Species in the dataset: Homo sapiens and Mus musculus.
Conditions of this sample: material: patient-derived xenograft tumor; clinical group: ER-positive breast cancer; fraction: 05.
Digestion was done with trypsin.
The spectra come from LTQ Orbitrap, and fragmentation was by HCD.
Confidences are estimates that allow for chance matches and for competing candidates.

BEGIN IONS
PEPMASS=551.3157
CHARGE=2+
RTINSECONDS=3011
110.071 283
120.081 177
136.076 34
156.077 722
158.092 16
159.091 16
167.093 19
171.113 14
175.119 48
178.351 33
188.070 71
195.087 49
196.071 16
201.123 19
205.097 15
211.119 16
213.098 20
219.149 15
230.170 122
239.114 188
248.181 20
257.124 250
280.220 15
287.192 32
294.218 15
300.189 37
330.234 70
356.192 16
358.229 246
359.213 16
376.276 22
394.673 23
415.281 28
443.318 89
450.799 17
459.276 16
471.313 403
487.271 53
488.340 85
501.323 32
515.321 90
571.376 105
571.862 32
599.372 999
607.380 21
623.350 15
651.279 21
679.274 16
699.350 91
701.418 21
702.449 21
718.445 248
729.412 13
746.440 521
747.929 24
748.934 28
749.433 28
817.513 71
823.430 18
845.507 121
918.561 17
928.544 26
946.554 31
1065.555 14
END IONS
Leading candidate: [TMT6plex]-GAIQFVTH
Confidence: confident, 99%
Precursor mass error: -1.2 ppm
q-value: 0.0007
Species: Homo sapiens
Precursor neutral mass: 1100.617 Da
Order not fixed by the main ion series: none
Peak annotations: 599.372 is b4 | 156.077 is y1 | 746.440 is b5 | 471.313 is b3 | 110.071 is imm H | 257.124 is y2 | 718.445 is a5 | 358.229 is b2 | 239.114 is y2-H2O | 120.081 is imm F | 230.170 is tag ion | 845.507 is b6 | 571.376 is a4 | 443.318 is a3 | 817.513 is a6 | 330.234 is a2 | 287.192 is b1 | 946.554 is b7 | 928.544 is b7-H2O | 201.123 is internal VT | 918.561 is a7 | 356.192 is y3 | 729.412 is b5-NH3